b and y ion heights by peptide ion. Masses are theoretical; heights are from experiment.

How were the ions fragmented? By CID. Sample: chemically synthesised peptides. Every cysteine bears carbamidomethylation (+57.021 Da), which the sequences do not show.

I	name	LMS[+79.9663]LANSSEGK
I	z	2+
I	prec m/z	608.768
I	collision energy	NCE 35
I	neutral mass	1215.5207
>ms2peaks
Mz 204.134 Int 120 <y2>
Mz 245.132 Int 320 <b2>
Mz 254.124 Int 40 <y5 2+>
Mz 311.146 Int 20 <y6 2+>
Mz 333.177 Int 50 <y3>
Mz 346.664 Int 30 <y7 2+>
Mz 403.206 Int 10 <y8 2+>
Mz 412.130 Int 130 <b3>
Mz 420.209 Int 180 <y4>
Mz 486.705 Int 60 <y9 2+>
Mz 507.241 Int 380 <y5>
Mz 525.214 Int 40 <b4>
Mz 552.226 Int 450 <y10 2+>
Mz 596.251 Int 130 <b5>
Mz 621.284 Int 659 <y6>
Mz 692.321 Int 969 <y7>
Mz 710.294 Int 60 <b6>
Mz 797.326 Int 50 <b7>
Mz 805.405 Int 280 <y8>
Mz 884.358 Int 20 <b8>
Mz 972.403 Int 999 <y9>
Mz 1013.401 Int 30 <b9>
Mz 1070.422 Int 50 <b10>
Mz 1103.444 Int 40 <y10>

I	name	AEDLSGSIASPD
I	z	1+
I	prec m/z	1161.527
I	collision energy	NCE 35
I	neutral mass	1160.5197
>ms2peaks
Mz 502.251 Int 24 <y5>
Mz 573.251 Int 12 <b6>
Mz 660.284 Int 47 <b7>
Mz 733.336 Int 47 <y8>
Mz 773.368 Int 176 <b8>
Mz 844.405 Int 212 <b9>
Mz 846.420 Int 24 <y9>
Mz 931.437 Int 999 <b10>
Mz 961.447 Int 24 <y10>
Mz 1028.490 Int 12 <b11>

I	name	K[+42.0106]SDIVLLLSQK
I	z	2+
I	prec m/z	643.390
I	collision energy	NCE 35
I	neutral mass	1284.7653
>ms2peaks
Mz 258.145 Int 220 <b2>
Mz 275.171 Int 20 <y2>
Mz 362.203 Int 879 <y3>
Mz 373.172 Int 320 <b3>
Mz 457.308 Int 50 <y8 2+>
Mz 475.287 Int 789 <y4>
Mz 486.256 Int 360 <b4>
Mz 558.337 Int 10 <y10 2+>
Mz 570.337 Int 20 <b10 2+>
Mz 585.324 Int 360 <b5>
Mz 588.372 Int 559 <y5>
Mz 698.408 Int 300 <b6>
Mz 701.456 Int 879 <y6>
Mz 800.524 Int 999 <y7>
Mz 811.492 Int 509 <b7>
Mz 913.608 Int 260 <y8>
Mz 924.576 Int 659 <b8>
Mz 1011.608 Int 50 <b9>
Mz 1028.635 Int 639 <y9>
Mz 1115.667 Int 140 <y10>
Mz 1139.667 Int 40 <b10>